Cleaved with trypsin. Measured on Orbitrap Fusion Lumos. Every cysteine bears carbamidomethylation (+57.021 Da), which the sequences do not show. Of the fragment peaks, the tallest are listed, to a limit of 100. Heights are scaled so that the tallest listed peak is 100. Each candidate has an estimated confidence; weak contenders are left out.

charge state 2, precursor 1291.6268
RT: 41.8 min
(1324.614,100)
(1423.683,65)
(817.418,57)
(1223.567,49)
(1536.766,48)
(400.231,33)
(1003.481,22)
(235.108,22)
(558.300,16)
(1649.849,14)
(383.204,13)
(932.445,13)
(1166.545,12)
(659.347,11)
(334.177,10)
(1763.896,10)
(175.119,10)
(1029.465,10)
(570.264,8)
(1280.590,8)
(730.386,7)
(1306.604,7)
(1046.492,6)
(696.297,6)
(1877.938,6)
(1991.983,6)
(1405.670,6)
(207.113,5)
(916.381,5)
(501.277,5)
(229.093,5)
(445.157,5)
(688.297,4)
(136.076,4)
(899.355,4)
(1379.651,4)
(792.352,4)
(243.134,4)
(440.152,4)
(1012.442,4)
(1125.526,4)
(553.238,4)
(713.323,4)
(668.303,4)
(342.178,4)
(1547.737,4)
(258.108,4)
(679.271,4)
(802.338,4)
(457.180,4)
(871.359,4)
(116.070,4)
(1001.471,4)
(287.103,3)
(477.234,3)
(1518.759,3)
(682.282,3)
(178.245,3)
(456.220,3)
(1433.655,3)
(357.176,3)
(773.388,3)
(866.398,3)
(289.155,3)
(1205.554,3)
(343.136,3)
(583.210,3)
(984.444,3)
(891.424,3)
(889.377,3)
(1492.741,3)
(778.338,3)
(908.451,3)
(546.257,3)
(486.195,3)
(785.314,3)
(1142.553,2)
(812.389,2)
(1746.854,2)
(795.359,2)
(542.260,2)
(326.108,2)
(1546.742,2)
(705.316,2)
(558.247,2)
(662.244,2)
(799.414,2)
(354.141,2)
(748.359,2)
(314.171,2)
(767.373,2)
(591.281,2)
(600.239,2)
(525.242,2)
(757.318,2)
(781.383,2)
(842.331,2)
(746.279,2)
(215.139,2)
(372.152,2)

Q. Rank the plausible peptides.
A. YAVE(+14.02)NNNNLLVTGYADSATGTPQR - probable, 90%

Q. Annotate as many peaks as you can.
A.
136.076: immonium Y
175.119: y1
207.113: a2
215.139: internal VE(+14.02)-CO
229.093: internal NN
235.108: b2
243.134: internal VE(+14.02)
258.108: internal E(+14.02)N
314.171: internal AVE(+14.02)
334.177: b3
342.178: internal NNL
343.136: internal NNN
354.141: internal E(+14.02)NN-H2O
357.176: internal VE(+14.02)N
372.152: internal E(+14.02)NN
383.204: y3-NH3
400.231: y3
456.220: internal NNNL
457.180: internal NNNN
477.234: b4
486.195: internal E(+14.02)NNN
501.277: y4
558.300: y5
591.281: b5
659.347: y6
688.297: b6-NH3
705.316: b6
730.386: y7
799.414: y8-H2O
802.338: b7-NH3
817.418: y8
916.381: b8-NH3
932.445: y9
1003.481: y10
1029.465: b9-NH3
1046.492: b9
1142.553: b10-NH3
1166.545: y11
1205.554: y12-H2O
1223.567: y12
1306.604: y13-H2O
1324.614: y13
1405.670: y14-H2O
1423.683: y14
1518.759: y15-H2O
1536.766: y15
1649.849: y16
1746.854: y17-NH3
1763.896: y17
1877.938: y18
1991.983: y19

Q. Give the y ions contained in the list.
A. y1, y3, y4, y5, y6, y7, y8, y9, y10, y11, y12, y13, y14, y15, y16, y17, y18 and y19.